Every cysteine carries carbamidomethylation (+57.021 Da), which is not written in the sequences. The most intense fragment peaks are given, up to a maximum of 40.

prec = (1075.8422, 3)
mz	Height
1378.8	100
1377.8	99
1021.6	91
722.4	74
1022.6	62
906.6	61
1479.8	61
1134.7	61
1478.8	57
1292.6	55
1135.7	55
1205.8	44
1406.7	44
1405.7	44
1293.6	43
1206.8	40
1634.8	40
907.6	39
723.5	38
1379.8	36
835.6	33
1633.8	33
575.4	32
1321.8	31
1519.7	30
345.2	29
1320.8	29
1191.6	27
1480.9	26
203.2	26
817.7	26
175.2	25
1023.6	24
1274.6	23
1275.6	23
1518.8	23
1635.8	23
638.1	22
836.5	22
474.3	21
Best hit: AMVSDDRGEDDTILDLTGDALDAIFTELGR isolated at M+1 65%
Peak assignments:
175.2 y1
345.2 y3
474.3 y4
575.4 y5
722.4 y6
835.6 y7
906.6 y8
1021.6 y9
1134.7 y10
1205.8 y11
1320.8 y12
1377.8 y13
1478.8 y14
203.2 b2
1191.6 b11
1292.6 b12
1405.7 b13
1518.8 b14
1633.8 b15
817.7 b15^2+
1274.6 b12-H2O
638.1 b12-H2O^2+
723.5 y6 13C
836.5 y7 13C
907.6 y8 13C
1022.6 y9 13C
1135.7 y10 13C
1206.8 y11 13C
1293.6 b12 13C
1378.8 y13 13C
1406.7 b13 13C
1479.8 y14 13C
1634.8 b15 13C

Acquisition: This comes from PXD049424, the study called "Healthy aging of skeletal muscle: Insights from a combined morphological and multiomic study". In terms of species, the sample is from Homo sapiens. Experimental condition: material: skeletal muscle biopsy; clinical group: healthy (no neuromuscular disorder); extract: whole tissue protein lysate, tryptic digest. Protease: trypsin. Measured on Orbitrap Fusion Lumos (HCD). Fragments were measured at unit resolution, so match them within 0.5 m/z.